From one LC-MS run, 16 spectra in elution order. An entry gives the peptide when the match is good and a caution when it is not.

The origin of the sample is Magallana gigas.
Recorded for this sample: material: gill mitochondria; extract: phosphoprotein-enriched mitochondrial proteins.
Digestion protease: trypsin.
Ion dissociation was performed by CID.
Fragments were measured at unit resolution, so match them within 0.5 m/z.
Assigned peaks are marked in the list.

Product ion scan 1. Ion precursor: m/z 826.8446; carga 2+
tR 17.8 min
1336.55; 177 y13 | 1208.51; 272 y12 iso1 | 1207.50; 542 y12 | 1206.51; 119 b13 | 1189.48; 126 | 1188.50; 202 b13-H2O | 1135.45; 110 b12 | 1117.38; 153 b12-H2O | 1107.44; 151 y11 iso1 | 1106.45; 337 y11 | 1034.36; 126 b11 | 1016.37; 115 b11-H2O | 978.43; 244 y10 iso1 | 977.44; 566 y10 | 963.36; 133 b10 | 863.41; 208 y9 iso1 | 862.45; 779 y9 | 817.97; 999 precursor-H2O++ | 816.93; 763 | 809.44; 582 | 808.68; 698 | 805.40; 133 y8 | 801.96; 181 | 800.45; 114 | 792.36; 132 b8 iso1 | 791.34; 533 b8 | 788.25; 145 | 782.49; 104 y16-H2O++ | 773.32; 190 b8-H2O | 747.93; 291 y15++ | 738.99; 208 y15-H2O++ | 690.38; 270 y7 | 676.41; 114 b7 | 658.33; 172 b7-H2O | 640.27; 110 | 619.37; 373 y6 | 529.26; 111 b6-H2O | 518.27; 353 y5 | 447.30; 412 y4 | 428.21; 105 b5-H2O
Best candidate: ASGTETEN[Deamidated]GDATAGENK (very strong)
Precursor error: -3.8 ppm
Share of listed intensity explained: 76%
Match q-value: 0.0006

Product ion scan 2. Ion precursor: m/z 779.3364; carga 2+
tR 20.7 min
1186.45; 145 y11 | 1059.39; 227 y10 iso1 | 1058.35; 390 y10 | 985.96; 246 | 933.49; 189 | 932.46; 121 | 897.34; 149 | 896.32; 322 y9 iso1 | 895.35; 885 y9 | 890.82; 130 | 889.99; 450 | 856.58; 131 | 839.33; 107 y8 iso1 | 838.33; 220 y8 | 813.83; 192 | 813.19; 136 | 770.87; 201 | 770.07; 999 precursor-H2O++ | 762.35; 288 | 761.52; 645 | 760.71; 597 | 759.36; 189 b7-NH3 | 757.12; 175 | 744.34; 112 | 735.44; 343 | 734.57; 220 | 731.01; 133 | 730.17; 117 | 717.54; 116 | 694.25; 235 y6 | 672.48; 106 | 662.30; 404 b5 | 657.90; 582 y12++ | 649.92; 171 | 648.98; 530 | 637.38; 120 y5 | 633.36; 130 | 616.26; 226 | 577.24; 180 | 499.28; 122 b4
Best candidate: LEQQYGGSGC[Carbamidomethyl]SNEK with an M+1 precursor (very strong)
Share of listed intensity explained: 45%
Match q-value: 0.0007

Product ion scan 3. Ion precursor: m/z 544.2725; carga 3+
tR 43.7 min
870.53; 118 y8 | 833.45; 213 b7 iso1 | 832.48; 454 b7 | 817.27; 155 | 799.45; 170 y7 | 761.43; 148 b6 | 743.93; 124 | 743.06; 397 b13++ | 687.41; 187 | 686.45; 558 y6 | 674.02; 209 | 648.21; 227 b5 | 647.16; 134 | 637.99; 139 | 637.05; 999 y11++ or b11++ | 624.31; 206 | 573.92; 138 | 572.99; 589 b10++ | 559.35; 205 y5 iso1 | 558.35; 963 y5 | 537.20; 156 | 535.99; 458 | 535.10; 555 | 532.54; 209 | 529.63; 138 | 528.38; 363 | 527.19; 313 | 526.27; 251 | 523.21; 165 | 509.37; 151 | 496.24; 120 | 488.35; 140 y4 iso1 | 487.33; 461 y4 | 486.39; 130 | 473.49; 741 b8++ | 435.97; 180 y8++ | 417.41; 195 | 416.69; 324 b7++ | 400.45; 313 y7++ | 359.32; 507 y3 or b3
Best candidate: KD[Methyl]TC[Carbamidomethyl]EIAIQAQPDK (weak); else KDTC[Carbamidomethyl]E[Methyl]IAIQAQPDK (very weak); else K[Methyl]DTC[Carbamidomethyl]EIAIQAQPDK (very weak)

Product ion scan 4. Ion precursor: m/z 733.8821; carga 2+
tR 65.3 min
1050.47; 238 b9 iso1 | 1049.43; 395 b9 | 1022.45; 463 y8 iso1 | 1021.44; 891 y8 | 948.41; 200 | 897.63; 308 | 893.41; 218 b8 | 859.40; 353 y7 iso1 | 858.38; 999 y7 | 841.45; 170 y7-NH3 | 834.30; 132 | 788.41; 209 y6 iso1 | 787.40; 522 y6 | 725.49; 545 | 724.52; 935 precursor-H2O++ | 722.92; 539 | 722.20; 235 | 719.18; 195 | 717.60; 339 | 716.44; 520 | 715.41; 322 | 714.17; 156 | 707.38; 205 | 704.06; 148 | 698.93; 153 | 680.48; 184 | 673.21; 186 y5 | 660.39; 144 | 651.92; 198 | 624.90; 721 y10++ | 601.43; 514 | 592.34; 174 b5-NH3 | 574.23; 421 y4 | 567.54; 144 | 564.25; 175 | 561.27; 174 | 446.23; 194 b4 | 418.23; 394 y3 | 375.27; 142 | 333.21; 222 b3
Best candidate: AFNLYANVRPC[Propionamide]K (moderate)

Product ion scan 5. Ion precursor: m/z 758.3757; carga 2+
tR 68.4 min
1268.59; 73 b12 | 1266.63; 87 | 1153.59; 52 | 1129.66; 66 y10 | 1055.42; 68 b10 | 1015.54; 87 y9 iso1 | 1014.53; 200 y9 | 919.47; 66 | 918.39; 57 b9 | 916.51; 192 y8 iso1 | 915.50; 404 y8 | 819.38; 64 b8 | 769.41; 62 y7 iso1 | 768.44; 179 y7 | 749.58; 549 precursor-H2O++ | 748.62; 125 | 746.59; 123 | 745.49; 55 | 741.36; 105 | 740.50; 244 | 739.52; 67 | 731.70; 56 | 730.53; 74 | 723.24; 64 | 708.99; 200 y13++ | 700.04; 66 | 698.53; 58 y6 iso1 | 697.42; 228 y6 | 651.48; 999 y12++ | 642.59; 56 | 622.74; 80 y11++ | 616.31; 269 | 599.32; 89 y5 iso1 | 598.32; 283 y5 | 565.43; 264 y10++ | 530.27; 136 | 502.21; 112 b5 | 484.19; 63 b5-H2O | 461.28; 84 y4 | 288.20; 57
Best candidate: VDGN[Deamidated]DVFAVHNVTK (very strong)
Precursor error: +0.2 ppm
Share of listed intensity explained: 72%
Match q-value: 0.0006

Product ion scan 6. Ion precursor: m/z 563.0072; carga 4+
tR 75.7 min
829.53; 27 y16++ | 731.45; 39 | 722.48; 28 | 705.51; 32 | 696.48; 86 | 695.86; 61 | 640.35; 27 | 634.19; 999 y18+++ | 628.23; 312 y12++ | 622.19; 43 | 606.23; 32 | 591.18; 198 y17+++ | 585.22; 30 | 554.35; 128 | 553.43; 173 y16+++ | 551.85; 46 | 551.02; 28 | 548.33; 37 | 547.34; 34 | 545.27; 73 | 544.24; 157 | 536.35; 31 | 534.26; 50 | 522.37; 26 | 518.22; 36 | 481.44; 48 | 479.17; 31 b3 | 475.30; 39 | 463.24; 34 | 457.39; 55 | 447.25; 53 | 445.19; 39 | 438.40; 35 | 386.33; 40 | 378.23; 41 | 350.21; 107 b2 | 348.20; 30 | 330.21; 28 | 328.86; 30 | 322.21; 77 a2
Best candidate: YWELTDEGKDVAAN[Deamidated]GSHEAR (strong)
Precursor error: -1.6 ppm
Share of listed intensity explained: 56%
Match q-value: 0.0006

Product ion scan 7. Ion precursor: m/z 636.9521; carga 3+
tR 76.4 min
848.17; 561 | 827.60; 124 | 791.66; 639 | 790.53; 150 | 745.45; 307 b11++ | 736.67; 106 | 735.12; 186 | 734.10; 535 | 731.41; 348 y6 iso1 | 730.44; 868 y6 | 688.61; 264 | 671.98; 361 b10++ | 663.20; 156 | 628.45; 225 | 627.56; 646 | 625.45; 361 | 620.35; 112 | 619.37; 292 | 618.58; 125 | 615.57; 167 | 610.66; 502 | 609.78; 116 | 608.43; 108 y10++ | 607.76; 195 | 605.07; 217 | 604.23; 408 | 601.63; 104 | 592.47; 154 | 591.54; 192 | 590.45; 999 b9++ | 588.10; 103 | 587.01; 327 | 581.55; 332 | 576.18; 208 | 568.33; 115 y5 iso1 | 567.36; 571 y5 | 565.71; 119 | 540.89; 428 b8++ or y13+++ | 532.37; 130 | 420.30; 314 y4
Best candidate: C[Carbamidomethyl]EKEFEE[Methyl]NVYFGTSR (very weak); else C[Carbamidomethyl]EKEFE[Methyl]ENVYFGTSR (very weak); else C[Carbamidomethyl]E[Methyl]KEFEENVYFGTSR (very weak); else C[Carbamidomethyl]EKE[Methyl]FEENVYFGTSR (very weak)

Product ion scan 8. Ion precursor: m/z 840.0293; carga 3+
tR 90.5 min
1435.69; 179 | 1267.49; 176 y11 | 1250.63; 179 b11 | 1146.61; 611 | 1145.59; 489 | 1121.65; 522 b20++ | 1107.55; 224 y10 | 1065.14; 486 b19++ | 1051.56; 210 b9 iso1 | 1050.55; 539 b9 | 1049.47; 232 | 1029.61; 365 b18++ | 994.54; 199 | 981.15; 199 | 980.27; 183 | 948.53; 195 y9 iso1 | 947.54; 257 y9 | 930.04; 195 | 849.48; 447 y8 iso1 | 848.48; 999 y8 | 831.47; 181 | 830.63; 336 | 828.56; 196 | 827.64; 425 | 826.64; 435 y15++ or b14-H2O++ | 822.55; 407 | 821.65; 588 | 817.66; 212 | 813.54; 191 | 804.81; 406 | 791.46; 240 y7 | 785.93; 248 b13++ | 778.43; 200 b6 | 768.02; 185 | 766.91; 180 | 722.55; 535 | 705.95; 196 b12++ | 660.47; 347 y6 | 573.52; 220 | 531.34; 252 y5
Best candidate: GFC[Carbamidomethyl]HLYSGQEAC[Carbamidomethyl]C[Carbamidomethyl]VGMEAAITR with an M+1 precursor (strong)
Share of listed intensity explained: 51%

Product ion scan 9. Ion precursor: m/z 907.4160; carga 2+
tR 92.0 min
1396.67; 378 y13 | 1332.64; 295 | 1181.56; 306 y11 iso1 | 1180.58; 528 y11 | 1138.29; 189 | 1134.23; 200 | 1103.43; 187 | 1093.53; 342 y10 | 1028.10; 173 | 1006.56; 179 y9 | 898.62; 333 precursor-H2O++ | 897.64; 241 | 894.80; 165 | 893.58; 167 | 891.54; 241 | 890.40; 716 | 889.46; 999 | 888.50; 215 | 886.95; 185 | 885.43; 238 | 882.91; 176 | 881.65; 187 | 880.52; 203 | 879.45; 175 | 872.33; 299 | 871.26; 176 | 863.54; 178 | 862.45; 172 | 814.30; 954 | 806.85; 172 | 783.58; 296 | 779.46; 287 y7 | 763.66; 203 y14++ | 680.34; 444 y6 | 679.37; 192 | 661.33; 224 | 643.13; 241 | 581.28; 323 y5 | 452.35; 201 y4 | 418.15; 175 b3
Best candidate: C[Propionamide]NESESSVQVVESFAK (moderate)

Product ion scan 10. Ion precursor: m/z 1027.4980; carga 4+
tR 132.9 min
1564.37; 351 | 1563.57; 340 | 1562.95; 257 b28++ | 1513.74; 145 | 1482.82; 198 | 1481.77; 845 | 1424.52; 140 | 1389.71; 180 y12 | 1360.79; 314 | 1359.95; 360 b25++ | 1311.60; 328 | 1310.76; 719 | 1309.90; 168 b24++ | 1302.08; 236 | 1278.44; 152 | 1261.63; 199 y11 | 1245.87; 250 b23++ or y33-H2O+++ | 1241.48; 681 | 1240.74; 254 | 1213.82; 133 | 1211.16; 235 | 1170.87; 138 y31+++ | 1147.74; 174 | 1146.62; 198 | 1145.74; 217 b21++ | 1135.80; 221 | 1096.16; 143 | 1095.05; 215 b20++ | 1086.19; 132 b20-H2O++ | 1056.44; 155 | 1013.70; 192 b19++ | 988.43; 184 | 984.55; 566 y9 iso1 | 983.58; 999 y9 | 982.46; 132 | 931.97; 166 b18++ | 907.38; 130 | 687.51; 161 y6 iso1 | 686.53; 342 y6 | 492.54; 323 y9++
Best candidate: LAGILEPND[Methyl]GTC[Carbamidomethyl]HLNGEGYYTEAEVQDYPSIGQIIQK (very weak); else LAGILEPNDGTC[Carbamidomethyl]HLNGE[Methyl]GYYTEAEVQDYPSIGQIIQK (very weak); else LAGILE[Methyl]PNDGTC[Carbamidomethyl]HLNGEGYYTEAEVQDYPSIGQIIQK (very weak)

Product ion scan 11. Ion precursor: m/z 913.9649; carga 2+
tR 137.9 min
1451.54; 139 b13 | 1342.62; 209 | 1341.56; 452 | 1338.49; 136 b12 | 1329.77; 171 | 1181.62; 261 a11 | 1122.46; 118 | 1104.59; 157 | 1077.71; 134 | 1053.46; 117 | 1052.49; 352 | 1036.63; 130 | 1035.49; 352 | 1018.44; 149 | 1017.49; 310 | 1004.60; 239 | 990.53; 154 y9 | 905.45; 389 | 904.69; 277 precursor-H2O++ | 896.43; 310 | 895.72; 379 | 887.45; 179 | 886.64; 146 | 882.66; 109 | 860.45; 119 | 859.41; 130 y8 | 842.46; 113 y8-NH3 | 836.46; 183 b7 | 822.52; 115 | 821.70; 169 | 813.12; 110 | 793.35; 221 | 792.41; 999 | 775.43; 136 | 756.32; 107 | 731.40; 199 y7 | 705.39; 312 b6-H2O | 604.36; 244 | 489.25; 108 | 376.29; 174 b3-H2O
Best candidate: VYMVTELMQGGELLDK with an M+1 precursor (moderate)

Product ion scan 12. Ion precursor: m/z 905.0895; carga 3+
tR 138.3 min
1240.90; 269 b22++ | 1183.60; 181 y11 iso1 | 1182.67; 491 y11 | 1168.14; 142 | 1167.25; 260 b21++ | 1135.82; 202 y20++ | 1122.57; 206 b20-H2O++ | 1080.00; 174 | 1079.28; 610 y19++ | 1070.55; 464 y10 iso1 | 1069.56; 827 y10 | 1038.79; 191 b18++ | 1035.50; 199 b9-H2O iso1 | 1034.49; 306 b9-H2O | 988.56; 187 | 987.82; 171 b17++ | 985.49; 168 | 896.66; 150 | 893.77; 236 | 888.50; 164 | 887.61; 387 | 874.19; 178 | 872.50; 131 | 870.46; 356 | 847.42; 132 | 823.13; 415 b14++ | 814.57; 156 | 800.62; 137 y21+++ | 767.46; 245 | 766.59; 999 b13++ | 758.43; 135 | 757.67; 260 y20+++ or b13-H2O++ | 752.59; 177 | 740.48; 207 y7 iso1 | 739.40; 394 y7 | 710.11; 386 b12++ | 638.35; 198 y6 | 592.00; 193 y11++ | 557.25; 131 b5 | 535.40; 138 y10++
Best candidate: ADQEIGM[Carbamidomethyl]YSHDNIIC[Carbamidomethyl]GITSVAFSK (very weak); else ADQEIGMYSH[Carbamidomethyl]DNIIC[Carbamidomethyl]GITSVAFSK (very weak); else ADQEIGMYSHD[Carbamidomethyl]NIIC[Carbamidomethyl]GITSVAFSK (very weak)

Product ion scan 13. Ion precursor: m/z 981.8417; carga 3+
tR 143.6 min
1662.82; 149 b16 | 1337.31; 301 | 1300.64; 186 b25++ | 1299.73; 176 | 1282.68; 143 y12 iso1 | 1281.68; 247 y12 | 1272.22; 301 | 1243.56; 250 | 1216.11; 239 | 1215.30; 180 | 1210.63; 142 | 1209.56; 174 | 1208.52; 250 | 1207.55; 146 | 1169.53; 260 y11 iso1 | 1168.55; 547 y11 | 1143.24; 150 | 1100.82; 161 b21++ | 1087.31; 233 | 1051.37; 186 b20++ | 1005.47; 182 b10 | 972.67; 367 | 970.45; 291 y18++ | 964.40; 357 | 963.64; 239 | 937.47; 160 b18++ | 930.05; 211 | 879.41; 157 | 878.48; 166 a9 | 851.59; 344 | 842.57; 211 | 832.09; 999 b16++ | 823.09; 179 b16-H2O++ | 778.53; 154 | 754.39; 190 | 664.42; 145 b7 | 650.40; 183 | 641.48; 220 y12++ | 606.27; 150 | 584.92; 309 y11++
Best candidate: PAPGIDLEIVDEEGNILPNNVEGNVGLR (weak)

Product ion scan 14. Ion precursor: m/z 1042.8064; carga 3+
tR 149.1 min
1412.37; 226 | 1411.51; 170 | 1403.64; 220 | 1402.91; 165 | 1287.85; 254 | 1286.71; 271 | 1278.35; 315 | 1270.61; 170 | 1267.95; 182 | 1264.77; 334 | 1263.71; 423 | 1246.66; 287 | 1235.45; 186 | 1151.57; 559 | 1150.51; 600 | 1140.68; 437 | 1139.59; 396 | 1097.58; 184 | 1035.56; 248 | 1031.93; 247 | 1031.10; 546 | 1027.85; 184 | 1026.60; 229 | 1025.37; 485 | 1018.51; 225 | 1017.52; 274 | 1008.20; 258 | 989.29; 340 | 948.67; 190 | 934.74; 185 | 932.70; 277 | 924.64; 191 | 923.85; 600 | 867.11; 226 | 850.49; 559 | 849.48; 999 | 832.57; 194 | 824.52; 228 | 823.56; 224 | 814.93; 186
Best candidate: none found

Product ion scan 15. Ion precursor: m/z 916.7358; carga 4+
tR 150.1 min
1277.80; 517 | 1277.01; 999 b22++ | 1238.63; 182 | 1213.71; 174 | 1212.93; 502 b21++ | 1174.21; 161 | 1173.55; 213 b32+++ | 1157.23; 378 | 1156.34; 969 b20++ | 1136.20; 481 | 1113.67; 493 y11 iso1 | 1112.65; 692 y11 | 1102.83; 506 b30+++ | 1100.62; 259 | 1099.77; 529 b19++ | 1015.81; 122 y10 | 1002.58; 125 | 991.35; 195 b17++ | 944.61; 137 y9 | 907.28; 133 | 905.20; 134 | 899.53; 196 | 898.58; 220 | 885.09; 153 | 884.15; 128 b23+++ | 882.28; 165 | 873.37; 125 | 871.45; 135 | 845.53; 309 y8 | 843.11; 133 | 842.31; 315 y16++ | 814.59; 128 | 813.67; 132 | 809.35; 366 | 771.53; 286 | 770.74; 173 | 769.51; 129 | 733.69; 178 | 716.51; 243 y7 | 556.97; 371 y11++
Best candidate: [Carbamidomethyl]-YVIHVASPFPTQTPKEESELIQPAVEGTQAVLK (very weak); else YVIH[Carbamidomethyl]VASPFPTQTPKEESELIQPAVEGTQAVLK (very weak)

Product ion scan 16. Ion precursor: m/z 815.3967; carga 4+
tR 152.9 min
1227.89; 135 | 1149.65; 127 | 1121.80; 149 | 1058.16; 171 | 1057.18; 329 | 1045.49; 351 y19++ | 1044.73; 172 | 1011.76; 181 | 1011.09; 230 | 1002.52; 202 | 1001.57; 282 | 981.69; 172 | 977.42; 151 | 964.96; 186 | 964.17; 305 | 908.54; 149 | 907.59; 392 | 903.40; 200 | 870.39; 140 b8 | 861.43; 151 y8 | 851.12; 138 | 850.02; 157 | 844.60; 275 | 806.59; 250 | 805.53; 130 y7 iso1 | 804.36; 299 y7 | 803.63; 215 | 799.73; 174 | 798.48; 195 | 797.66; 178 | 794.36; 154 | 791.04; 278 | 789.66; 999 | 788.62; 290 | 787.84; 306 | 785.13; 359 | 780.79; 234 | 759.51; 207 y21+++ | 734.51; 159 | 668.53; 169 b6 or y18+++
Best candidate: LLNLDVAMISVSPIDN[Deamidated]HGFC[Carbamidomethyl]SLGPGVDC[Carbamidomethyl]TR (weak); else LLNLDVAMISVSPIDNHGFC[Carbamidomethyl]SLGPGVDC[Carbamidomethyl]TR with an M+1 precursor (very weak)